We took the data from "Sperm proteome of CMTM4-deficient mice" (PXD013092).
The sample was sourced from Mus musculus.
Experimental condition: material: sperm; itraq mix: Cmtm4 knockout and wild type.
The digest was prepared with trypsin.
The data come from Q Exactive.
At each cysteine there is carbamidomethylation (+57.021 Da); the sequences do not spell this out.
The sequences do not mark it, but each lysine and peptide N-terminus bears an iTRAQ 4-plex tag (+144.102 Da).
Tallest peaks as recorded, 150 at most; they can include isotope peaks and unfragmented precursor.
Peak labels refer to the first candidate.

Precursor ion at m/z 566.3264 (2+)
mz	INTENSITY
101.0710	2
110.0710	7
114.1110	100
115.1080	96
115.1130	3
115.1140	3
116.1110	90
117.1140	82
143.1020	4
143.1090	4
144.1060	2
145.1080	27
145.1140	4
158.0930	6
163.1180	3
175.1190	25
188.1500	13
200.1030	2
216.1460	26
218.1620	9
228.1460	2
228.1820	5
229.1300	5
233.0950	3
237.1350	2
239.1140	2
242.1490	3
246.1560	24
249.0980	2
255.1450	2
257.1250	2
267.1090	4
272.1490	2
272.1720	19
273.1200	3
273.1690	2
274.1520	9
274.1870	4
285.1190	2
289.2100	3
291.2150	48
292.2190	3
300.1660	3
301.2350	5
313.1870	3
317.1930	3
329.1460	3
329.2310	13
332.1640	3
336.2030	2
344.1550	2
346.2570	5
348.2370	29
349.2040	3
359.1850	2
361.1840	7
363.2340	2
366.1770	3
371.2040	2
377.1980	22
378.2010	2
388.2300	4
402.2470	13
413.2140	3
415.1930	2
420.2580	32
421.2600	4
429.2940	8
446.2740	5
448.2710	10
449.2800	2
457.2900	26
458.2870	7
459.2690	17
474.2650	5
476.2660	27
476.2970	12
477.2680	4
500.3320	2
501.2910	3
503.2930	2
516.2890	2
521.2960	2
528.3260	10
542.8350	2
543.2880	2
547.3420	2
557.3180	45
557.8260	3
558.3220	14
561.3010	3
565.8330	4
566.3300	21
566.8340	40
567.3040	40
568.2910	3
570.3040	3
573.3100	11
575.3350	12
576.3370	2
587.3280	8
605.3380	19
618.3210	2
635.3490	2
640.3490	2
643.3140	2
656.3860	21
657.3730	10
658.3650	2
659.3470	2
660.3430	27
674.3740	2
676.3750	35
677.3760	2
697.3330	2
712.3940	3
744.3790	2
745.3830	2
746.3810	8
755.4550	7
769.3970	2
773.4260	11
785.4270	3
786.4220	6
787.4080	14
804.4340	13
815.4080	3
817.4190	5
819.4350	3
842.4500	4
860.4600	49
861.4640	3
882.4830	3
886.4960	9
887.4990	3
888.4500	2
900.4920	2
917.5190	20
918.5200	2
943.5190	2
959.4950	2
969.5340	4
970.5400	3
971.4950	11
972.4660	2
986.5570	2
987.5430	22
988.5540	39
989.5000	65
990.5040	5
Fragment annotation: 291.2150 = y1 +K; 420.2580 = y2 +E; 557.3180 = y3 +H; 656.3860 = y4 +V; 755.4550 = y5 +V; 886.4960 = y6 +M; 246.1560 = b1 +T; 377.1980 = b2 +M; 476.2660 = b3 +V; 575.3350 = b4 +V; 712.3940 = b5 +H; 274.1870 = y1-NH3; 402.2470 = y2-H2O; 359.1850 = b2-H2O; 218.1620 = a1; 349.2040 = a2; 448.2710 = a3; 547.3420 = a4; 566.3300 = precursor++; 336.2030 = internal VVH; 366.1770 = internal VHE; 110.0710 = imm(H); 145.1080 = tag ion; 114.1110 = reporter; 115.1080 = reporter; 115.1130 = reporter; 115.1140 = reporter; 116.1110 = reporter; 117.1140 = reporter; 292.2190 = y1 13C; 378.2010 = b2 13C; 421.2600 = y2 13C; 477.2680 = b3 13C; 558.3220 = y3 13C; 576.3370 = b4 13C; 887.4990 = y6 13C
Likeliest peptide: TMVVHEK (0.99)
Formula: C44[13C]6H86N12[15N]2O13S
Error: +1.9 ppm
Backbone bonds with an ion: 6 of 6
Source protein: Superoxide dismutase [Cu-Zn] (Sod1, P08228)
Position in protein: 117-123
Species: Mus musculus
Residues whose order the peaks leave open: none